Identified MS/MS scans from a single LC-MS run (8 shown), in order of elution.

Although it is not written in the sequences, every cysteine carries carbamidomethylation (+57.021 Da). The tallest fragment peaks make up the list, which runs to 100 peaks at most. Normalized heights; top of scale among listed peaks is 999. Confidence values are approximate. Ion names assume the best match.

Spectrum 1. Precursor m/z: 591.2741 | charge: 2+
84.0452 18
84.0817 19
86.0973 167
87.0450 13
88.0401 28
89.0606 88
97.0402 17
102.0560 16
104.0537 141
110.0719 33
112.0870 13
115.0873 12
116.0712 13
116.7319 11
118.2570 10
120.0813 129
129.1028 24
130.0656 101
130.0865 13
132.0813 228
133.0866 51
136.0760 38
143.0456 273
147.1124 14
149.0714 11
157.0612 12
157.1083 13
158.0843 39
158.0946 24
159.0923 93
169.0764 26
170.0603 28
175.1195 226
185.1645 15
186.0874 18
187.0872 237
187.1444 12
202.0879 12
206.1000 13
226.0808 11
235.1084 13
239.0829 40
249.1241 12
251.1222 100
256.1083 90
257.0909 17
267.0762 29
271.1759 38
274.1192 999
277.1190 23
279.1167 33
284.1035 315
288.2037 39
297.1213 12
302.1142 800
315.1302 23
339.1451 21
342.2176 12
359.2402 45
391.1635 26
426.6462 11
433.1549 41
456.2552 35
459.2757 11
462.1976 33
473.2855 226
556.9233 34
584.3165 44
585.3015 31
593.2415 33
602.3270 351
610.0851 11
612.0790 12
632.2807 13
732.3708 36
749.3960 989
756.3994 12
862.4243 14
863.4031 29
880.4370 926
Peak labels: 175.1195 (y1 +R) | 288.2037 (y2 +L) | 359.2402 (y3 +A) | 473.2855 (y4 +N) | 602.3270 (y5 +E) | 749.3960 (y6 +F) | 880.4370 (y7 +M) | 302.1142 (b2 +DW) | 433.1549 (b3 +M) | 157.1083 (y1-H2O) | 158.0946 (y1-NH3) | 271.1759 (y2-NH3) | 342.2176 (y3-NH3) | 456.2552 (y4-NH3) | 584.3165 (y5-H2O) | 585.3015 (y5-NH3) | 732.3708 (y6-NH3) | 862.4243 (y7-H2O) | 863.4031 (y7-NH3) | 284.1035 (b2-H2O) | 88.0401 (a1) | 274.1192 (a2) | 186.0874 (NA internal) | 249.1241 (FE-CO internal) | 251.1222 (MF-CO internal) | 277.1190 (FE internal) | 279.1167 (MF internal) | 297.1213 (ENA-H2O internal) | 315.1302 (ENA internal) | 391.1635 (FEN internal) | 462.1976 (FENA internal) | 84.0452 (imm. E-H2O) | 86.0973 (imm. L/I) | 102.0560 (imm. E) | 104.0537 (imm. M) | 112.0870 (imm. R-NH3) | 120.0813 (imm. F) | 159.0923 (imm. W)
Best match: DWMFENALR [99%]
Monoisotopic mass: 1180.5335 Da; Mass error: +0.1 ppm; Matched intensity: 78%; Cleavages seen: 7 of 8; Species: Gibberella zeae; Measured neutral mass: 1180.534 Da; Order taken from the database: D1-W2

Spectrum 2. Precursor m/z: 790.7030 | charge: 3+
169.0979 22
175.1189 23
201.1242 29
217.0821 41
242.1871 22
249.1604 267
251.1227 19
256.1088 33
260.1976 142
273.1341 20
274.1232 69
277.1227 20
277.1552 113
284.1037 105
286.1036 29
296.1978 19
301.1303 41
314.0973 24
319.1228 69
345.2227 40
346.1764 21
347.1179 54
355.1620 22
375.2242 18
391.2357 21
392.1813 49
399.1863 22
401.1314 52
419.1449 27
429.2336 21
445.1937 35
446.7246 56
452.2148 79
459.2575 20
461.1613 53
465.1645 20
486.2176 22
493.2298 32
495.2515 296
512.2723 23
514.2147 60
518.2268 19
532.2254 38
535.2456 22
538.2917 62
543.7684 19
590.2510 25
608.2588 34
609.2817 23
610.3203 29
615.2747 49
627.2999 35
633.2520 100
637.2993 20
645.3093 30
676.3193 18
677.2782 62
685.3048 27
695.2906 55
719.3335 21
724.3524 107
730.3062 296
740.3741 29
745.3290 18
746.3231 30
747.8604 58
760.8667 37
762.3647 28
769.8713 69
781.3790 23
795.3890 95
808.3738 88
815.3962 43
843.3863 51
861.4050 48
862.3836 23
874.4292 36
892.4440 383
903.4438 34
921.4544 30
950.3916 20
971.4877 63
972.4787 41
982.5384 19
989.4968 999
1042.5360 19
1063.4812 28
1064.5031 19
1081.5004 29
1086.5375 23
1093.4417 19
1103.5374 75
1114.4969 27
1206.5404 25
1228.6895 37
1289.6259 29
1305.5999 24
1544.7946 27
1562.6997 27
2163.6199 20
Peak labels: 260.1976 (y2 +LK) | 375.2242 (y3 +D) | 538.2917 (y4 +Y) | 724.3524 (y6 +GE) | 795.3890 (y7 +A) | 892.4440 (y8 +P) | 446.7246 (y8^2) | 989.4968 (y9 +P) | 495.2515 (y9^2) | 1103.5374 (y10 +N) | 1289.6259 (y11 +W) | 645.3093 (y11^2) | 277.1552 (b2 +YL) | 392.1813 (b3 +D) | 493.2298 (b4 +T) | 608.2588 (b5 +D) | 695.2906 (b6 +S) | 808.3738 (b7 +I) | 921.4544 (b8 +L) | 242.1871 (y2-H2O) | 874.4292 (y8-H2O) | 971.4877 (y9-H2O) | 590.2510 (b5-H2O) | 677.2782 (b6-H2O) | 903.4438 (b8-H2O) | 1063.4812 (b9-H2O) | 249.1604 (a2) | 169.0979 (PA internal) | 201.1242 (SI internal) | 217.0821 (DT internal) | 273.1341 (WN-CO internal) | 274.1232 (LC internal) | 301.1303 (WN internal) | 319.1228 (CW-CO internal) | 347.1179 (CW internal) | 355.1620 (PAGE internal) | 419.1449 (DTDS internal) | 429.2336 (DSIL internal) | 445.1937 (LDTD internal) | 452.2148 (PPAGE internal) | 461.1613 (CWN internal) | 465.1645 (GEYD internal) | 518.2268 (PAGEY internal) | 615.2747 (PPAGEY internal) | 633.2520 (PAGEYD internal)
Best match: YLDTDSILCWNPPAGEYDLK [99%]
Monoisotopic mass: 2369.0886 Da; Mass error: -0.6 ppm; Matched intensity: 67%; Cleavages seen: 16 of 19; Species: Gibberella zeae; Measured neutral mass: 2369.087 Da; Order taken from the database: Y1-L2, G15-E16, L19-K20

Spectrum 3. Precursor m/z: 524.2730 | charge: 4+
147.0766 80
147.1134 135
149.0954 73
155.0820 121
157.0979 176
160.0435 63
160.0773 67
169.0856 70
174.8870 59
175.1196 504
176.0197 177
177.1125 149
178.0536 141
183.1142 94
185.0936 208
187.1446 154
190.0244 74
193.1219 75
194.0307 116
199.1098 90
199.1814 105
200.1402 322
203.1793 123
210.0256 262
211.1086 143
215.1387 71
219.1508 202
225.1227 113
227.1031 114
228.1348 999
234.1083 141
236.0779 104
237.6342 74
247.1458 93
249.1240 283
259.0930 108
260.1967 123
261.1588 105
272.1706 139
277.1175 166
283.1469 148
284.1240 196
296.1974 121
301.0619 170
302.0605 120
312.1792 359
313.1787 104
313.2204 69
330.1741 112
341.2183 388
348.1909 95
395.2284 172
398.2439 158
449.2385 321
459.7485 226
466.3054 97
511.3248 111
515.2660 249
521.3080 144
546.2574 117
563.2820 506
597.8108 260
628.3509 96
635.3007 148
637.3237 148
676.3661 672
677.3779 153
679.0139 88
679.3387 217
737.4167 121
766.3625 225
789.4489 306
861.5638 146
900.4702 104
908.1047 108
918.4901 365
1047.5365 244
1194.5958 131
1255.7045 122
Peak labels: 175.1196 (y1 +R) | 312.1792 (y2 +H) | 449.2385 (y3 +H) | 225.1227 (y3^2) | 563.2820 (y4 +N) | 676.3661 (y5 +L) | 789.4489 (y6 +L) | 395.2284 (y6^2) | 918.4901 (y7 +E) | 459.7485 (y7^2) | 1194.5958 (y9 +FE) | 597.8108 (y9^2) | 679.3387 (y10^2 +Y) | 228.1348 (b2 +IN) | 341.2183 (b3 +I) | 511.3248 (b5 +LG) | 737.4167 (b7 +PE) | 546.2574 (y4-NH3) | 330.1741 (y5-NH3^2) | 515.2660 (y8-H2O^2) | 211.1086 (b2-NH3) | 200.1402 (a2) | 313.2204 (a3) | 155.0820 (GP internal) | 199.1098 (PE-CO internal) | 227.1031 (PE internal) | 249.1240 (FE-CO internal) | 259.0930 (EE internal) | 277.1175 (FE internal) | 284.1240 (GPE internal) | 398.2439 (NILG internal)
Best match: INILGPEYFEELLNHHR [99%]
Monoisotopic mass: 2093.0694 Da; Mass error: -3.1 ppm; Matched intensity: 57%; Cleavages seen: 12 of 16; Species: Gibberella zeae; Measured neutral mass: 2093.063 Da; Order taken from the database: I1-N2, L4-G5, P6-E7, F9-E10

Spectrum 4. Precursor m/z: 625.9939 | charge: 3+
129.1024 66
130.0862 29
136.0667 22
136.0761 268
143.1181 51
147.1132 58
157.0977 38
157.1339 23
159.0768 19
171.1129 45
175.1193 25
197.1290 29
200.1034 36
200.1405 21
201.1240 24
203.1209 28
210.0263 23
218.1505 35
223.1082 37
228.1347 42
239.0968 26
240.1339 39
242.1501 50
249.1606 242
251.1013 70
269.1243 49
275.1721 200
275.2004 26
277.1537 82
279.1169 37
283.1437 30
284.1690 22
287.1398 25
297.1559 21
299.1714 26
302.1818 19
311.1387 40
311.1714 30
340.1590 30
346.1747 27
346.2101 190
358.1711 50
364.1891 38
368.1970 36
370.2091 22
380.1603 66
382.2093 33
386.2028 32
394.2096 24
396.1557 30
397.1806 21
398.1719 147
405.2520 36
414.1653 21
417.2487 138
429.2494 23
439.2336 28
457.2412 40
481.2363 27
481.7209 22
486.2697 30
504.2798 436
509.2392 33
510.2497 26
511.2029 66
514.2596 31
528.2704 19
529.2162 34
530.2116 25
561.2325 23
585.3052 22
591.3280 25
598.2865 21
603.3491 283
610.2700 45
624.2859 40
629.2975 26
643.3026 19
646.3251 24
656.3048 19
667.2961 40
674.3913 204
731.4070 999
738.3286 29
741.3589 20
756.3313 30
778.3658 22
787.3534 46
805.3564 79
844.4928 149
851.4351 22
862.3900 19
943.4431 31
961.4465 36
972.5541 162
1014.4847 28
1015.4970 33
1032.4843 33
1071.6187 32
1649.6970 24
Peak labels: 147.1132 (y1 +K) | 218.1505 (y2 +A) | 275.1721 (y3 +G) | 346.2101 (y4 +A) | 417.2487 (y5 +A) | 504.2798 (y6 +S) | 603.3491 (y7 +V) | 302.1818 (y7^2) | 674.3913 (y8 +A) | 731.4070 (y9 +G) | 844.4928 (y10 +L) | 972.5541 (y12 +GA) | 1071.6187 (y13 +V) | 277.1537 (b2 +LY) | 364.1891 (b3 +S) | 805.3564 (b6 +YFM) | 961.4465 (b8 +VG) | 1032.4843 (b9 +A) | 129.1024 (y1-H2O) | 130.0862 (y1-NH3) | 200.1405 (y2-H2O) | 201.1240 (y2-NH3) | 486.2697 (y6-H2O) | 346.1747 (b3-H2O) | 509.2392 (b4-H2O) | 656.3048 (b5-H2O) | 787.3534 (b6-H2O) | 943.4431 (b8-H2O) | 1014.4847 (b9-H2O) | 249.1606 (a2) | 143.1181 (LG-CO internal) | 157.0977 (VG internal) | 159.0768 (SA internal) | 171.1129 (LG internal) | 200.1034 (AAG internal) | 223.1082 (YS-CO internal) | 228.1347 (VGA internal) | 242.1501 (GAL internal) | 251.1013 (YS internal) | 279.1169 (FM internal) | 283.1437 (YF-CO internal) | 299.1714 (GALG internal) | 311.1387 (YF internal) | 380.1603 (SYF-H2O internal) | 396.1557 (YSY-H2O internal) | 398.1719 (SYF internal) | 414.1653 (YSY internal) | 529.2162 (SYFM internal) | 561.2325 (YSYF internal) | 136.0761 (imm. Y) | 1015.4970 (b9-H2O 13C)
Best match: LYSYFMVGALGAVSAAGAK [99%]
Monoisotopic mass: 1874.9601 Da; Mass error: -0.1 ppm; Matched intensity: 78%; Cleavages seen: 15 of 18; Measured neutral mass: 1874.960 Da; Order taken from the database: L1-Y2, Y4-M6

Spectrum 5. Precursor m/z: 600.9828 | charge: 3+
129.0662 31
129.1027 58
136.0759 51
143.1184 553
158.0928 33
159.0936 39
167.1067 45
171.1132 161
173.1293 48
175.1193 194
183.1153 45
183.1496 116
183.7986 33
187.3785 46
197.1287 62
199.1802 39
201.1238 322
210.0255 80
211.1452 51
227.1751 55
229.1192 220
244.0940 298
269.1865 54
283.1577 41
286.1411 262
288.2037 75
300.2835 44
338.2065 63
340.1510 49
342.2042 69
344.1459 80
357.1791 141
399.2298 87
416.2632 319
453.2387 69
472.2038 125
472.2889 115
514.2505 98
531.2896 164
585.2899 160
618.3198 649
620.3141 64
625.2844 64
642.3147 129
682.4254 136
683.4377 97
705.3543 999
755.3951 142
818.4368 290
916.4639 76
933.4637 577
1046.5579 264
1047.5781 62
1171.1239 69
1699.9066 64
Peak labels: 175.1193 (y1 +R) | 288.2037 (y2 +L) | 416.2632 (y3 +Q) | 531.2896 (y4 +D) | 618.3198 (y5 +S) | 705.3543 (y6 +S) | 818.4368 (y7 +L) | 933.4637 (y8 +D) | 1046.5579 (y9 +L) | 171.1132 (b2 +GI) | 286.1411 (b3 +D) | 399.2298 (b4 +L) | 514.2505 (b5 +D) | 642.3147 (b6 +Q) | 755.3951 (b7 +L) | 158.0928 (y1-NH3) | 625.2844 (b6-NH3) | 143.1184 (a2) | 173.1293 (LS-CO internal) | 199.1802 (LL-CO internal) | 201.1238 (LS internal) | 227.1751 (LL internal) | 229.1192 (ID internal) | 244.0940 (DQ internal) | 342.2042 (IDL internal) | 344.1459 (DLD internal) | 357.1791 (LDQ internal) | 472.2038 (DLDQ internal)
Best match: GIDLDQLLDLSSDQLR [99%]
Monoisotopic mass: 1799.9265 Da; Mass error: +0.0 ppm; Matched intensity: 78%; Cleavages seen: 14 of 15; Species: Gibberella zeae; Measured neutral mass: 1799.927 Da; Order taken from the database: G1-I2

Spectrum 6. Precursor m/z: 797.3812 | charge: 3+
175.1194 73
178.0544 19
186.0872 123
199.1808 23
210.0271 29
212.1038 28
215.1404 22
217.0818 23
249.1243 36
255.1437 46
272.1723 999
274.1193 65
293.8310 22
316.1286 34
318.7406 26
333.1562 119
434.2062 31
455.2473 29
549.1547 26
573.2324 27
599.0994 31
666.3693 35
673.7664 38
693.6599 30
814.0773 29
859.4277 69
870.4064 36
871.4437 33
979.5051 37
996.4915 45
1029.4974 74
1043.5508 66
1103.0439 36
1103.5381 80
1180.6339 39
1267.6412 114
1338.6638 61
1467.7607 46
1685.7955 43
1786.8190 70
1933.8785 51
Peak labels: 175.1194 (y1 +R) | 272.1723 (y2 +P) | 859.4277 (y8) | 1043.5508 (y10 +AL) | 1267.6412 (y12 +SH) | 1467.7607 (y14 +SL) | 1029.4974 (y20^2) | 1103.0439 (y21^2 +F) | 186.0872 (b2 +NA) | 333.1562 (b3 +F) | 434.2062 (b4 +T) | 255.1437 (y2-NH3) | 316.1286 (b3-NH3) | 215.1404 (TL internal) | 217.0818 (TD internal) | 249.1243 (FT internal) | 1103.5381 (y21^2 13C)
Best match: NAFTDTMAASLSHALNTLSGDPR [90%]
Monoisotopic mass: 2389.1332 Da; Mass error: -4.8 ppm; Matched intensity: 70%; Cleavages seen: 9 of 22; Species: Gibberella zeae; Measured neutral mass: 2389.122 Da; Order taken from the database: N1-A2, D5-A9, S10-L11, S12-H13, A14-L15, N16-D21

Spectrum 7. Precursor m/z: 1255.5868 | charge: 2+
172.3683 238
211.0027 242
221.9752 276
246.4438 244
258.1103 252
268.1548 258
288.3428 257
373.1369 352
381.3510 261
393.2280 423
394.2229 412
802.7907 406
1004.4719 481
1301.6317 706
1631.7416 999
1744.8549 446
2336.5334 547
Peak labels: 393.2280 (y3 +FAR) | 1004.4719 (y7) | 1301.6317 (y10 +TPV) | 1631.7416 (y13 +TND) | 1744.8549 (y14 +I) | 258.1103 (GEA internal) | 373.1369 (DGEA internal)
Best match: VDGEAFFITNDTPVYFWDFAR [90%]
Monoisotopic mass: 2509.1590 Da; Mass error: +0.0 ppm; Matched intensity: 54%; Cleavages seen: 5 of 20; Species: Gibberella zeae; Measured neutral mass: 2509.159 Da; Order taken from the database: V1-F7, T9-D11, T12-V14, Y15-D18, F19-R21

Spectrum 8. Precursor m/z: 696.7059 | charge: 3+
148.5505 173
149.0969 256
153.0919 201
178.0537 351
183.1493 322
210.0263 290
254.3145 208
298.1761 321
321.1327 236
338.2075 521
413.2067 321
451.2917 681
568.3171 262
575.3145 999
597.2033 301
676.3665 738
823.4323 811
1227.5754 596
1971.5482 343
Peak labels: 575.3145 (y5) | 676.3665 (y6 +T) | 823.4323 (y7 +F) | 1227.5754 (y11) | 338.2075 (b3 +(pyro)-QII) | 451.2917 (b4 +I) | 298.1761 (LSP internal) | 413.2067 (PISD internal)
Best match: (pyro)-QIIILSPISDAMFTGLETR [90%]
Monoisotopic mass: 2087.0973 Da; Mass error: -0.7 ppm; Matched intensity: 63%; Cleavages seen: 6 of 18; Measured neutral mass: 2087.096 Da; Order taken from the database: Q1-I3, L5-I8, S9-M12, G15-R19

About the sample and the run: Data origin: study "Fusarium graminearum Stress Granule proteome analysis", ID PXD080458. Sample from Fusarium graminearum. Recorded for this sample: extract: stress granule-enriched fraction. Proteins were cut into peptides with trypsin. Tandem mass spectra were obtained on Q Exactive.